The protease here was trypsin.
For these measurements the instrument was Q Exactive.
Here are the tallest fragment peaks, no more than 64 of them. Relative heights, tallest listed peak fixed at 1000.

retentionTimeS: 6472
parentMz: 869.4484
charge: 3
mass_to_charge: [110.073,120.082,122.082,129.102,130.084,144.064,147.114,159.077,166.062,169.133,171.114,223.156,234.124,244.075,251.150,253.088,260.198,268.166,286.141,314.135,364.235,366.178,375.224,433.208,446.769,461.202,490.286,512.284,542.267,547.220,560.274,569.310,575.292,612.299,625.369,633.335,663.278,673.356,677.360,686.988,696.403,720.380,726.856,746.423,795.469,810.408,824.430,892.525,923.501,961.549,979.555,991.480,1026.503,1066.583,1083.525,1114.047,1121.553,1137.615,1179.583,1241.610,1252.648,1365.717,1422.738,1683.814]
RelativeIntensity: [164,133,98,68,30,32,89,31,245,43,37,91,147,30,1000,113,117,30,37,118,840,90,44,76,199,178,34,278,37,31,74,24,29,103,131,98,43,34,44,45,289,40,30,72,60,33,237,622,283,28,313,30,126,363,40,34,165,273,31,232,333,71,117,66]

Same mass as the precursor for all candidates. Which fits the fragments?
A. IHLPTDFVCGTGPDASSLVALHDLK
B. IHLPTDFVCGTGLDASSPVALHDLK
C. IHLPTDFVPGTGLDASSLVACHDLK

It is B, IHLPTDFVCGTGLDASSPVALHDLK. In terms of matched b and y ions, the counts are 20 for A, 28 for B and 10 for C.

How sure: secure, 99%
Peak identities: 110.073 = Imm-H, 120.082 = Imm-F, 129.102 = y1-18, 130.084 = y1-17, 147.114 = y1, 159.077 = GT internal, 171.114 = GL internal, 223.156 = a2, 251.150 = b2, 260.198 = y2, 268.166 = PVA internal, 286.141 = GLD internal, 314.135 = PTD internal, 364.235 = b3, 366.178 = LHD internal, 375.224 = y3, 446.769 = y8^2, 461.202 = PTDF internal, 490.286 = y9^2, 512.284 = y4, 542.267 = b10^2, 560.274 = PTDFV internal, 569.310 = y11^2, 612.299 = b12-18^2, 625.369 = y5, 633.335 = PVALHD internal, 663.278 = PTDFVC internal, 677.360 = b6, 696.403 = y6, 795.469 = y7, 824.430 = b7, 892.525 = y8, 923.501 = b8, 961.549 = y9-18, 979.555 = y9, 991.480 = b20^2, 1026.503 = b9, 1066.583 = y10, 1083.525 = b10, 1137.615 = y11, 1241.610 = b12, 1252.648 = y12, 1365.717 = y13, 1422.738 = y14, 1683.814 = y17